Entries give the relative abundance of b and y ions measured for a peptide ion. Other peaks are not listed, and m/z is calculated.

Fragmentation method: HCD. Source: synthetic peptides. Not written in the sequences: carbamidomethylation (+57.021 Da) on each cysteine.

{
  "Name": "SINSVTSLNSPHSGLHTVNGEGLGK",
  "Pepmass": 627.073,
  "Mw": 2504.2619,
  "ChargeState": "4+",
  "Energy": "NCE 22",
  "peaks": {"147.11": [1, "y1"], "159.11": [1, "y3^2+"], "201.12": [32, "b2"], "204.13": [1, "y2"], "315.17": [10, "b3"], "402.20": [9, "b4"], "437.74": [1, "y9^2+"], "501.27": [6, "b5"], "501.60": [1, "y15^3+"], "506.26": [1, "y10^2+"], "530.61": [1, "y16^3+"], "568.62": [3, "y17^3+"], "591.32": [1, "y12^2+"], "602.31": [2, "b6"], "606.31": [5, "y18^3+"], "611.31": [1, "b18^3+"], "634.83": [1, "y13^2+"], "635.33": [15, "y19^3+"], "669.01": [100, "y20^3+"], "674.35": [2, "y7"], "689.35": [1, "b7"], "702.03": [25, "y21^3+"], "703.36": [2, "y14^2+"], "731.04": [26, "y22^3+"], "751.89": [4, "y15^2+"], "769.06": [95, "y23^3+"], "795.41": [4, "y16^2+"], "852.43": [8, "y17^2+"], "874.46": [1, "y9"], "908.97": [3, "y18^2+"], "952.48": [5, "y19^2+"], "1003.01": [11, "y20^2+"], "1003.51": [12, "b10"], "1052.54": [2, "y21^2+"]}
}

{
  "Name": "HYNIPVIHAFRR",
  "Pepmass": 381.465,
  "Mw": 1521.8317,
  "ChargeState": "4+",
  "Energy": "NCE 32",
  "peaks": {"175.12": [44, "y1"], "208.09": [1, "b3^2+"], "229.47": [1, "y5^3+"], "275.17": [4, "y4^2+"], "301.13": [46, "b2"], "313.16": [1, "b5^2+"], "331.22": [1, "y2"], "332.53": [8, "y8^3+"], "343.70": [48, "y5^2+"], "349.19": [1, "b9^3+"], "370.23": [1, "y9^3+"], "400.24": [68, "y6^2+"], "415.17": [68, "b3"], "449.77": [57, "y7^2+"], "478.29": [5, "y3"], "498.30": [100, "y8^2+"], "528.26": [34, "b4"], "549.33": [16, "y4"], "686.38": [9, "y5"], "799.47": [4, "y6"], "898.54": [1, "y7"]}
}

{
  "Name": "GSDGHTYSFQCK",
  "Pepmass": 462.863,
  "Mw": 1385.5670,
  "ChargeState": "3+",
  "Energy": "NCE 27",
  "peaks": {"145.06": [32, "b2"], "147.11": [51, "y1"], "291.64": [14, "y4^2+"], "307.14": [29, "y2"], "435.20": [33, "y3"], "535.74": [17, "y8^2+"], "564.25": [41, "y9^2+"], "582.27": [25, "y4"], "621.76": [100, "y10^2+"], "665.28": [8, "y11^2+"], "669.30": [41, "y5"], "832.37": [21, "y6"], "933.41": [21, "y7"]}
}

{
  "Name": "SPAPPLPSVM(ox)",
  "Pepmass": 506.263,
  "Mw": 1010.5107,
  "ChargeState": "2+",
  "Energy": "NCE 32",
  "peaks": {"166.05": [100, "y1"], "185.09": [9, "b2"], "256.13": [4, "b3"], "265.12": [10, "y2"], "352.15": [2, "y3"], "353.18": [2, "b4"], "449.21": [14, "y4"], "562.29": [5, "y5"], "563.32": [10, "b6"], "659.34": [1, "y6"], "660.37": [2, "b7"], "747.40": [4, "b8"], "756.40": [3, "y7"], "846.47": [5, "b9"]}
}

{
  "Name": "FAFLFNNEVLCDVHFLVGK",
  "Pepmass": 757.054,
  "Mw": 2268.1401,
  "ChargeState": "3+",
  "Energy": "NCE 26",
  "peaks": {"147.11": [4, "y1"], "204.13": [5, "y2"], "219.11": [30, "b2"], "303.20": [3, "y3"], "366.18": [100, "b3"], "479.27": [99, "b4"], "626.33": [67, "b5"], "643.85": [5, "y11^2+"], "708.37": [3, "y12^2+"], "765.39": [6, "y13^2+"], "822.41": [27, "y14^2+"], "895.95": [62, "y15^2+"], "952.49": [24, "y16^2+"], "1026.02": [25, "y17^2+"], "1061.54": [5, "y18^2+"], "1074.54": [5, "y9"], "1187.62": [6, "y10"]}
}

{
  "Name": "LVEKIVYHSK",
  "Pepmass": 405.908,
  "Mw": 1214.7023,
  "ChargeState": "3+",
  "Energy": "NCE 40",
  "peaks": {"147.11": [28, "y1"], "186.11": [4, "y3^2+"], "213.16": [30, "b2"], "234.14": [67, "y2"], "267.64": [2, "y4^2+"], "342.20": [5, "b3"], "371.20": [100, "y3"], "437.76": [9, "y7^2+"], "470.30": [19, "b4"], "502.28": [3, "y8^2+"], "534.27": [69, "y4"], "583.38": [7, "b5"], "633.34": [68, "y5"], "746.42": [54, "y6"], "874.51": [14, "y7"], "1003.56": [3, "y8"]}
}

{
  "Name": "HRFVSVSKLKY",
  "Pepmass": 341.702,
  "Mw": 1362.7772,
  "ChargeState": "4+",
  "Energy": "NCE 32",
  "peaks": {"147.59": [18, "b2^2+"], "182.08": [43, "y1"], "221.12": [43, "b3^2+"], "270.66": [55, "b4^2+"], "294.17": [39, "b2"], "310.18": [69, "y2"], "314.17": [100, "b5^2+"], "352.21": [6, "b9^3+"], "363.71": [8, "b6^2+"], "407.22": [7, "b7^2+"], "423.26": [17, "y3"], "441.24": [22, "b3"], "462.28": [5, "y8^2+"], "540.30": [38, "b4"], "551.36": [6, "y4"], "627.34": [64, "b5"], "726.40": [24, "b6"], "813.44": [11, "b7"]}
}

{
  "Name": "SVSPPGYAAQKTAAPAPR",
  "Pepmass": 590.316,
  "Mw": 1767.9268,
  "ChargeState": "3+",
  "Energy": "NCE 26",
  "peaks": {"187.11": [23, "b2"], "220.63": [1, "y4^2+"], "272.17": [1, "y2"], "274.14": [10, "b3"], "371.19": [1, "b4"], "406.24": [1, "y8^2+"], "440.26": [11, "y4"], "505.79": [1, "y10^2+"], "511.30": [5, "y5"], "541.31": [2, "y11^2+"], "582.34": [4, "y6"], "622.84": [2, "y12^2+"], "651.35": [6, "y13^2+"], "683.38": [6, "y7"], "699.88": [86, "y14^2+"], "748.40": [62, "y15^2+"], "791.92": [100, "y16^2+"], "811.48": [2, "y8"], "939.54": [1, "y9"], "1010.57": [1, "y10"], "1081.61": [1, "y11"], "1398.75": [2, "y14"]}
}

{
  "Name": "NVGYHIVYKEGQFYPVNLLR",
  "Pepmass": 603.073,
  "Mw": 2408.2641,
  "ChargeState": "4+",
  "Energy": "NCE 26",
  "peaks": {"136.07": [49, "immonium Y"], "175.12": [3, "y1"], "201.15": [1, "y3^2+"], "214.12": [19, "b2"], "258.17": [1, "y4^2+"], "271.14": [1, "b3"], "288.20": [4, "y2"], "356.23": [44, "y6^2+"], "392.21": [1, "b7^2+"], "401.29": [5, "y3"], "434.20": [1, "b4"], "437.76": [5, "y7^2+"], "463.57": [1, "b12^3+"], "512.59": [3, "b13^3+"], "515.33": [40, "y4"], "537.79": [1, "b9^2+"], "566.95": [4, "b14^3+"], "571.26": [1, "b5"], "575.32": [1, "y9^2+"], "599.30": [3, "b15^3+"], "614.40": [11, "y5"], "630.82": [1, "b11^2+"], "659.36": [9, "y16^3+"], "668.36": [1, "y11^2+"], "670.34": [1, "b17^3+"], "684.35": [3, "b6"], "694.85": [4, "b12^2+"], "711.45": [100, "y6"], "713.72": [2, "y17^3+"], "732.72": [66, "y18^3+"], "765.75": [7, "y19^3+"], "768.39": [21, "b13^2+"], "783.41": [7, "b7"], "813.94": [4, "y13^2+"], "849.92": [13, "b14^2+"], "863.47": [6, "y14^2+"], "874.51": [4, "y7"], "898.44": [1, "b15^2+"], "920.01": [4, "y15^2+"], "946.48": [5, "b8"], "988.54": [1, "y16^2+"], "1005.00": [1, "b17^2+"], "1021.58": [1, "y8"]}
}

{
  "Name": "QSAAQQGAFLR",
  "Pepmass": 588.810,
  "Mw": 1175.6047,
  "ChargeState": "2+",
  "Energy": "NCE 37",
  "peaks": {"175.12": [49, "y1"], "216.10": [25, "b2"], "287.14": [18, "b3"], "288.20": [16, "y2"], "358.17": [12, "b4"], "410.23": [1, "y7^2+"], "435.27": [25, "y3"], "486.23": [3, "b5"], "506.31": [14, "y4"], "563.33": [100, "y5"], "691.39": [82, "y6"], "819.45": [54, "y7"], "890.48": [51, "y8"], "961.52": [55, "y9"], "1002.50": [1, "b10"], "1048.55": [23, "y10"]}
}

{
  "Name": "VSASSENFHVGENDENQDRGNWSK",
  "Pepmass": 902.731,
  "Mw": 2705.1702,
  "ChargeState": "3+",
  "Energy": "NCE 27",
  "peaks": {"147.11": [14, "y1"], "187.11": [33, "b2"], "234.14": [17, "y2"], "258.14": [8, "b3"], "345.18": [10, "b4"], "374.20": [17, "y6^2+"], "420.22": [5, "y3"], "552.76": [13, "y9^2+"], "561.25": [5, "b6"], "591.29": [3, "y5"], "617.28": [35, "y10^2+"], "674.80": [4, "y11^2+"], "675.29": [8, "b7"], "731.82": [16, "y12^2+"], "747.39": [13, "y6"], "796.34": [8, "y13^2+"], "822.36": [7, "b8"], "824.85": [100, "y14^2+"], "862.42": [2, "y7"], "874.39": [52, "y15^2+"], "942.91": [80, "y16^2+"], "959.42": [24, "b9"], "990.48": [2, "y8"], "1016.45": [32, "y17^2+"], "1058.49": [25, "b10"], "1073.47": [39, "y18^2+"], "1104.52": [4, "y9"], "1115.51": [3, "b11"], "1137.99": [22, "y19^2+"], "1143.98": [11, "b21^2+"], "1181.51": [41, "y20^2+"], "1225.02": [46, "y21^2+"], "1233.56": [5, "y10"], "1237.02": [8, "b22^2+"], "1244.55": [4, "b12"], "1260.54": [41, "y22^2+"], "1280.54": [10, "b23^2+"], "1304.06": [33, "y23^2+"], "1462.63": [2, "y12"], "1473.62": [6, "b14"], "1648.69": [5, "y14"]}
}